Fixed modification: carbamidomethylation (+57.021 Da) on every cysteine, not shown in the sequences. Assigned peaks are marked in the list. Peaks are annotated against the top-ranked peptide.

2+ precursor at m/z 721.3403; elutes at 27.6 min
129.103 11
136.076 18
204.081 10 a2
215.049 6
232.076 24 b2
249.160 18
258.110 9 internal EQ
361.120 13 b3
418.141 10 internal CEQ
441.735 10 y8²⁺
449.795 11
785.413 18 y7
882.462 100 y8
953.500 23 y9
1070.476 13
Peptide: ACEQAPPSAAHFR
Assignment confidence: 90%
Formula: C61H92N20O19S
Calculated monoisotopic mass: 1440.6568 Da
Bonds covered: 5 of 12
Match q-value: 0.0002
Order taken from the database: A1-C2, P7-R13

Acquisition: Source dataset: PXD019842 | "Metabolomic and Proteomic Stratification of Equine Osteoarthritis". Origin (species): Equus caballus. Conditions of this sample: material: synovial fluid; extract: ProteoMiner depleted. The proteins underwent trypsin digestion. For these measurements the instrument was Q Exactive.